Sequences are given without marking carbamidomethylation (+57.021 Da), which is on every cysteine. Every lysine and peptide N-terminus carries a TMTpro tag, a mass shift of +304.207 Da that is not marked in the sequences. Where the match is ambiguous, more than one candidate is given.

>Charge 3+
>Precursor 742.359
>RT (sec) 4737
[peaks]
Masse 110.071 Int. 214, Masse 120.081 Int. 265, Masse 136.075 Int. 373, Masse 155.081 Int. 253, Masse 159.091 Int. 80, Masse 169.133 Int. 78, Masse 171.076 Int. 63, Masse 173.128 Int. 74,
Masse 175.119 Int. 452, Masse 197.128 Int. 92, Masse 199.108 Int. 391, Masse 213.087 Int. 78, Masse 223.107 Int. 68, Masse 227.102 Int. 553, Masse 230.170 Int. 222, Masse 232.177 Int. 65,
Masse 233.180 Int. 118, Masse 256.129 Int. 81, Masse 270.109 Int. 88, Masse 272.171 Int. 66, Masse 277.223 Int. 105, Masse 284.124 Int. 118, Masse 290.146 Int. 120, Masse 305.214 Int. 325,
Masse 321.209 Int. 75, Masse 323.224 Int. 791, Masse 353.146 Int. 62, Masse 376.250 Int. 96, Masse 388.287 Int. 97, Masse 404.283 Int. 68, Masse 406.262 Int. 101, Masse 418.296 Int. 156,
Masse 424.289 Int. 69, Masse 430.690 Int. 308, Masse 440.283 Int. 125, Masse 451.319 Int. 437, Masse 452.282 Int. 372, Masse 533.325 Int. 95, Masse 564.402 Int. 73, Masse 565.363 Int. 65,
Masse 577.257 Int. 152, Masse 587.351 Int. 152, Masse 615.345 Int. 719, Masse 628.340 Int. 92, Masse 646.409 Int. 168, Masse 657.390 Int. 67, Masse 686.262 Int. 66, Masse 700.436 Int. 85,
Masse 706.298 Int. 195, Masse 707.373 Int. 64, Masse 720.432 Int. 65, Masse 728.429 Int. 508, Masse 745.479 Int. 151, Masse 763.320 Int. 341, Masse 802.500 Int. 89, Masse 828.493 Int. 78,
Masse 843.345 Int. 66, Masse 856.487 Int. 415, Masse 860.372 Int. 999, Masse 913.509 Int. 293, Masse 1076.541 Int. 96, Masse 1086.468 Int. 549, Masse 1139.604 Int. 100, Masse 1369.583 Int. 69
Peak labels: 120.081 (F immonium); 136.075 (Y immonium); 155.081 (GP internal); 175.119 (y1); 199.108 (PE-CO internal); 227.102 (PE internal); 284.124 (GPE internal); 290.146 (y2); 305.214 (tag ion); 424.289 (a1); 430.690 (y8++); 452.282 (b1); 577.257 (y5); 587.351 (a2); 615.345 (b2); 700.436 (a3); 706.298 (y6); 728.429 (b3); 763.320 (y7); 828.493 (a4); 843.345 (y8-NH3); 856.487 (b4); 860.372 (y8); 913.509 (b5); 1086.468 (y10); 1139.604 (b7); 1369.583 (y13)
Best candidate: FYLQGPEPEPGQ(deam)GTEDR (99%)
Chemical formula: C92[13C]7H146N22[15N]2O34
Bond coverage: 12 of 16
From protein: Laminin subunit alpha-5 (LAMA5, O15230)
Protein positions: 2764-2780
Species: Homo sapiens
Order not fixed by the main ion series: P6-E7, P8-E9, G13-E15

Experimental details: Species sampled: Homo sapiens. Proteins were proteolysed with trypsin. Instrument: Orbitrap Exploris 480, HCD.